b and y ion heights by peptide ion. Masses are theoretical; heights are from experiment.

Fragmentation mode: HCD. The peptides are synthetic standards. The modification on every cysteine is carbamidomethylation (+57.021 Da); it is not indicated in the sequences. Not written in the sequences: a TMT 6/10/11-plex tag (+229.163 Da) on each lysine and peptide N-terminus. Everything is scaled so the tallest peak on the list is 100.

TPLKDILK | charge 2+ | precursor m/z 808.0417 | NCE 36
-----
* (331.218;52) b1
* (376.276;34) y1
* (449.810;1) b4++
* (489.360;16) y2
* (507.323;21) b5++
* (537.868;5) y5++
* (541.355;6) b3
* (563.865;6) b6++
* (594.410;1) y6++
* (602.444;41) y3
* (620.407;7) b7++
* (642.936;100) y7++
* (717.471;16) y4
* (898.613;10) b4
* (1013.640;45) b5
* (1074.729;8) y5
* (1126.724;17) b6
* (1187.813;3) y6
* (1239.808;14) b7
* (1284.865;60) y7
-----

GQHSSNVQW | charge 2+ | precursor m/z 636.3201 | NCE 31
-----
* (205.097;7) y1
* (320.174;15) b4++
* (333.156;13) y2
* (363.690;16) b5++
* (415.250;18) b2
* (420.712;100) b6++
* (470.246;78) b7++
* (534.275;32) b8++
* (552.309;31) b3
* (639.341;17) b4
* (726.373;10) b5
* (840.416;59) b6
* (939.485;48) b7
* (1067.543;7) b8
-----

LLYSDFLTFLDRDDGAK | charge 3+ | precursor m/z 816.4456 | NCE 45
-----
* (343.254;100) b1
* (376.276;35) y1
* (445.748;12) y6++
* (447.313;9) y2
* (456.338;58) b2
* (503.262;3) y7++
* (504.334;80) y3
* (619.402;24) b3
* (633.338;3) y9++
* (706.434;10) b4
* (734.388;16) y5
* (813.938;5) y12++
* (821.461;96) b5
* (890.489;6) y6
* (914.988;2) b13++
* (968.529;25) b6
* (972.501;3) b14++
* (1081.613;10) b7
* (1182.661;3) b8
-----

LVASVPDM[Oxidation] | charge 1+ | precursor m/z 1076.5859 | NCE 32
-----
* (166.053;2) y1
* (281.080;3) y2
* (343.254;20) b1
* (378.133;15) y3
* (442.323;28) b2
* (477.201;1) y4
* (513.360;34) b3
* (600.392;100) b4
* (699.460;64) b5
* (911.540;13) b7
-----

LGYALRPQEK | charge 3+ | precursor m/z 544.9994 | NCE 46
-----
* (253.163;15) y2++
* (317.192;2) y3++
* (343.254;31) b1
* (365.718;7) y4++
* (376.276;45) y1
* (400.276;50) b2
* (443.769;4) y5++
* (452.284;7) b6++
* (500.311;2) y6++
* (500.811;4) b7++
* (505.318;38) y2
* (535.830;3) y7++
* (563.339;100) b3
* (564.840;3) b8++
* (617.361;10) y8++
* (629.361;3) b9++
* (633.377;28) y3
* (634.376;91) b4
* (645.872;11) y9++
* (730.430;78) y4
* (747.460;19) b5
* (886.531;18) y5
* (903.561;2) b6
* (1290.737;3) y9
-----

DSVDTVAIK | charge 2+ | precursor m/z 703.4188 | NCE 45
-----
* (345.197;52) b1
* (376.276;60) y1
* (432.229;40) b2
* (489.360;21) y2
* (531.298;16) b3
* (560.397;21) y3
* (646.325;100) b4
* (659.465;6) y4
* (747.372;49) b5
* (760.513;8) y5
* (846.441;23) b6
* (917.478;18) b7
-----

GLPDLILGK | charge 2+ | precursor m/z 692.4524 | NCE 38
-----
* (287.192;54) b1
* (376.276;23) y1
* (400.276;100) b2
* (433.297;50) y2
* (492.818;1) y7++
* (497.328;2) b3
* (546.381;57) y3
* (612.355;71) b4
* (659.465;23) y4
* (725.440;31) b5
* (772.549;41) y5
* (838.524;32) b6
* (887.576;7) y6
* (951.608;15) b7
* (984.629;73) y7
* (1008.629;5) b8
* (1097.713;4) y8
-----

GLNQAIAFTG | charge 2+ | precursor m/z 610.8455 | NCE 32
-----
* (177.087;13) y2
* (287.192;1) b1
* (324.155;4) y3
* (400.276;4) b2
* (514.319;5) b3
* (642.377;29) b4
* (707.372;1) y7
* (713.414;100) b5
* (826.498;48) b6
* (897.536;68) b7
* (1044.604;9) b8
-----

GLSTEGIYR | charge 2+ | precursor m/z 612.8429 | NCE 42
-----
* (175.119;79) y1
* (287.192;30) b1
* (338.182;10) y2
* (400.276;25) b2
* (487.308;16) b3
* (508.288;52) y4
* (588.355;24) b4
* (717.398;33) b5
* (738.378;8) y6
* (774.419;100) b6
* (825.410;14) y7
* (887.504;29) b7
* (1050.567;16) b8
-----

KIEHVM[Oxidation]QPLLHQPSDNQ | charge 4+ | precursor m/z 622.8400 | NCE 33
-----
* (147.076;74) y1
* (261.119;11) y2
* (294.218;5) b1++
* (322.876;9) b4+++
* (350.760;4) b2++
* (355.899;15) b5+++
* (404.911;36) b6+++
* (415.281;25) b3++
* (447.597;55) b7+++
* (479.948;8) b8+++
* (483.810;100) b4++
* (517.642;20) b9+++
* (533.345;50) b5++
* (560.231;11) y5
* (601.023;50) b11+++
* (606.862;45) b6++
* (643.710;91) b12+++
* (670.892;46) b7++
* (705.071;10) b14+++
* (719.418;9) b8++
* (743.414;25) b15+++
* (775.960;36) b9++
* (781.428;39) b16+++
* (832.502;54) b10++
* (901.032;20) b11++
* (965.061;18) b12++
* (966.614;6) b4
-----

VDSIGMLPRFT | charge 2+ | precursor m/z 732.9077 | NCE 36
-----
* (329.239;23) b1
* (444.266;53) b2
* (520.288;22) y4
* (531.298;31) b3
* (599.844;41) b9++
* (644.382;25) b4
* (673.379;12) b10++
* (701.403;72) b5
* (821.434;34) y7
* (832.444;85) b6
* (934.518;11) y8
* (945.528;84) b7
* (1021.550;100) y9
* (1136.577;50) y10
-----

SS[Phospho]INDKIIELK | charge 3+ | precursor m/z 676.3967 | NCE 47
-----
* (317.202;64) b1
* (376.276;100) y1
* (484.201;5) b2
* (489.360;72) y2
* (592.310;4) b6++
* (601.418;36) y6++
* (618.402;49) y3
* (658.931;3) y7++
* (715.953;6) y8++
* (731.486;46) y4
* (826.355;5) b5
* (844.570;17) y5
-----

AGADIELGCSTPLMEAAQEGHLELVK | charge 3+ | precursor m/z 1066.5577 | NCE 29
-----
* (301.207;13) b1
* (376.276;100) y1
* (429.266;8) b3
* (475.344;41) y2
* (484.311;25) y6++
* (512.821;17) y7++
* (544.293;64) b4
* (577.343;12) y8++
* (588.428;40) y3
* (641.372;9) y9++
* (657.377;27) b5
* (676.890;18) y10++
* (712.409;17) y11++
* (717.471;78) y4
* (776.930;7) y12++
* (786.419;76) b6
* (830.555;63) y5
* (842.451;16) y13++
* (899.504;54) b7
* (947.519;39) y15++
* (956.525;29) b8
* (967.614;24) y6
* (998.043;7) y16++
* (1024.635;58) y7
* (1041.559;8) y17++
* (1116.556;30) b9
* (1153.678;37) y8
* (1184.559;12) b21++
* (1203.588;22) b10
* (1206.627;32) y20++
* (1241.101;10) b22++
* (1281.736;29) y9
* (1304.635;89) b11
* (1305.623;74) b23++
* (1327.690;9) y22++
* (1352.774;35) y10
* (1362.165;10) b24++
* (1423.811;23) y11
* (1514.772;16) b13
* (1552.853;13) y12
* (1683.894;7) y13
* (1774.855;10) b15
* (1894.031;13) y15
-----

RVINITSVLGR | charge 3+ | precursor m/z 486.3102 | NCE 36
-----
* (175.119;39) y1
* (193.639;17) b1++
* (232.140;12) y2
* (243.174;3) b2++
* (299.716;3) b3++
* (345.224;28) y3
* (356.737;40) b4++
* (386.271;4) b1
* (413.279;8) b5++
* (444.293;29) y4
* (463.803;19) b6++
* (507.319;57) b7++
* (531.325;80) y5
* (556.853;28) b8++
* (598.424;7) b3
* (613.395;9) b9++
* (632.373;100) y6
* (641.906;8) b10++
* (712.467;26) b4
* (745.457;21) y7
* (825.551;5) b5
* (859.500;22) y8
* (972.584;9) y9
* (1013.630;15) b7
* (1071.652;6) y10
* (1112.699;6) b8
-----